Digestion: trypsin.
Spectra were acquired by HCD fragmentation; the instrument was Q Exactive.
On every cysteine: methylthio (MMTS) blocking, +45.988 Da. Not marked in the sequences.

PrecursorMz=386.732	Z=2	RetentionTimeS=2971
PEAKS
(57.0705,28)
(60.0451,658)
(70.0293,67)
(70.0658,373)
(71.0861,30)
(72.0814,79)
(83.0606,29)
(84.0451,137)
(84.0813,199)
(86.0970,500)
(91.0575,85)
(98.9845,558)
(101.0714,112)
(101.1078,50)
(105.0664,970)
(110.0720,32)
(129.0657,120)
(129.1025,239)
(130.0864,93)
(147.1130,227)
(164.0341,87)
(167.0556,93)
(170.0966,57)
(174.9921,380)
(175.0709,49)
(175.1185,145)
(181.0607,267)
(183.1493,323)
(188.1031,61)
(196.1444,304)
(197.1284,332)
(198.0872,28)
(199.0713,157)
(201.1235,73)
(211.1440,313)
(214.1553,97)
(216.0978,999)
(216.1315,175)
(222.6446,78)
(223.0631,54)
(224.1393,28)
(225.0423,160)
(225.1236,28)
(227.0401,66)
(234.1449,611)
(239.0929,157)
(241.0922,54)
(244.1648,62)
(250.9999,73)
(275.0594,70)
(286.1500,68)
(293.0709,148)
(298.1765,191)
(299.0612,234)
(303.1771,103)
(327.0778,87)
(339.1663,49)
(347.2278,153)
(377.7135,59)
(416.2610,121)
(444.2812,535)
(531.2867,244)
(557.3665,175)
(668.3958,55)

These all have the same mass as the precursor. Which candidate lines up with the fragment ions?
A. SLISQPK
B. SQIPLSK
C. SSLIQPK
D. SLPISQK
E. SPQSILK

The answer is SQIPLSK, option B. Matched b and y ions stand at 3 for A, 7 for B, 3 for C, 3 for D and 1 for E.

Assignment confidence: firm
Interpreted peaks: [(60.0451, "a1"), (70.0658, "Imm-P"), (84.0451, "Imm-Q-NH3"), (84.0813, "Imm-K-NH3"), (86.0970, "Imm-L/I"), (101.0714, "Imm-Q"), (101.1078, "Imm-K"), (129.1025, "y1-H2O"), (130.0864, "y1-NH3"), (147.1130, "y1"), (183.1493, "IP-CO internal"), (188.1031, "a2"), (198.0872, "b2-H2O"), (199.0713, "b2-NH3"), (201.1235, "LS internal"), (211.1440, "IP internal"), (216.0978, "b2"), (216.1315, "y2-H2O"), (222.6446, "y4^2+"), (234.1449, "y2"), (298.1765, "PLS internal"), (347.2278, "y3"), (444.2812, "y4"), (557.3665, "y5"), (668.3958, "y6-NH3")]